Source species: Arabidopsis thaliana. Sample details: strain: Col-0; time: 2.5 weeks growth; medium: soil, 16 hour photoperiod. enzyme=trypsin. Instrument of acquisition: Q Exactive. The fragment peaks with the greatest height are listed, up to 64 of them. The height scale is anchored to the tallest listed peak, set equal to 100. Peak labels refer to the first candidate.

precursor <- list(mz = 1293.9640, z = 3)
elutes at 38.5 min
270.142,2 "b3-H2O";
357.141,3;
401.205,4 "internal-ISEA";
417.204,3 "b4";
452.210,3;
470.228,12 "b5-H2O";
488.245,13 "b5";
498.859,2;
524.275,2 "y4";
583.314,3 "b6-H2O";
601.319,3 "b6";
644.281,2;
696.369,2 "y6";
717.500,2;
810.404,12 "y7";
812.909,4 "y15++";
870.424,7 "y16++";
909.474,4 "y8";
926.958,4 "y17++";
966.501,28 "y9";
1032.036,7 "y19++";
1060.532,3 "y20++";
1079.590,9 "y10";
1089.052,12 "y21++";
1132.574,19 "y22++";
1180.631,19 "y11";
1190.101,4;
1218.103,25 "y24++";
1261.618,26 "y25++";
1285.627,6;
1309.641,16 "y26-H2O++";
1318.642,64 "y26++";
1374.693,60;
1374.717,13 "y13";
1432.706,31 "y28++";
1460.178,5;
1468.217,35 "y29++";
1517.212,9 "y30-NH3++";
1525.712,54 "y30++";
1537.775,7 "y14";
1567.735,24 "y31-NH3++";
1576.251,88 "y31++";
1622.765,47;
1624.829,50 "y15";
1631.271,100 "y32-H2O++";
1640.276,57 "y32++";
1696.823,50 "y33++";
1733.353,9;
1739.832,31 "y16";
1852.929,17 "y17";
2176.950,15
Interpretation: SISEAIQTDADINSGNSGGPLLDSYGHTIGVNTATFTR 99%
PTMs: none | Intensity explained: 85% | Bond coverage: 26 of 37 | Measured neutral mass: 3878.870 Da